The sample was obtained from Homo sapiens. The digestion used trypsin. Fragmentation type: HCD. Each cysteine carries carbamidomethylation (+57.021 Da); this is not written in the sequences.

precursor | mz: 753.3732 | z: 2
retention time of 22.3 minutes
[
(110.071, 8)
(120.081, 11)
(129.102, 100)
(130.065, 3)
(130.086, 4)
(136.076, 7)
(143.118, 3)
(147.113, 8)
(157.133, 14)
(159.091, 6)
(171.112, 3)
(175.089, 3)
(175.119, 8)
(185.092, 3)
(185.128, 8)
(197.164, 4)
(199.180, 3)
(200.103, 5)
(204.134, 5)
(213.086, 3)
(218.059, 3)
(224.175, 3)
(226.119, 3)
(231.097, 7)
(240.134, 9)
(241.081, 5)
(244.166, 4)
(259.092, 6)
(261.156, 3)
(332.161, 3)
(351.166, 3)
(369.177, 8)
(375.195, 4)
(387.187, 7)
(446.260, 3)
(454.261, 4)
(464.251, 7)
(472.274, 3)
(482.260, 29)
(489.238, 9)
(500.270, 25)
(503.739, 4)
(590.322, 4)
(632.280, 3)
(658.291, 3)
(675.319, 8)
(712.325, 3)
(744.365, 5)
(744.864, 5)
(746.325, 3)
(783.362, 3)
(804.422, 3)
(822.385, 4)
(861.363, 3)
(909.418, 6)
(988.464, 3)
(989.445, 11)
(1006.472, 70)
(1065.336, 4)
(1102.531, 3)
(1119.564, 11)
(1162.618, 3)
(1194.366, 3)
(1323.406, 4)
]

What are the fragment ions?
m/z 147.11: y1
m/z 261.16: y2
m/z 375.20: y3
m/z 489.24: y4
m/z 675.32: y5
m/z 822.39: y6
m/z 909.42: y7
m/z 1006.47: y8
m/z 503.74: y8^2
m/z 1119.56: y9
m/z 259.09: b2
m/z 387.19: b3
m/z 500.27: b4
m/z 129.10: y1-H2O
m/z 130.09: y1-NH3
m/z 658.29: y5-NH3
m/z 988.46: y8-H2O
m/z 989.45: y8-NH3
m/z 1102.53: y9-NH3
m/z 241.08: b2-H2O
m/z 369.18: b3-H2O
m/z 482.26: b4-H2O
m/z 231.10: a2
m/z 472.27: a4
m/z 744.37: precursor-H2O^2
m/z 744.86: precursor-NH3^2
m/z 185.09: int PS
m/z 332.16: int PSF
m/z 632.28: int PSFWN
m/z 746.33: int PSFWNN
m/z 120.08: Imm-F
m/z 159.09: Imm-W

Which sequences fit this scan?
EEKLPSFWNNNK (99%)

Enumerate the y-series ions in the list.
y1, y2, y3, y4, y5, y6, y7, y8 and y9.

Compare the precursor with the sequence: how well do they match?
Theoretical m/z 753.3728; mass error +0.5 ppm.

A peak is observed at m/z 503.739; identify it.
m/z 503.739: y8^2, the last 8 residues (PSFWNNNK), charge 2+.

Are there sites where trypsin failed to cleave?
Missed cleavage count: 1; located after K3.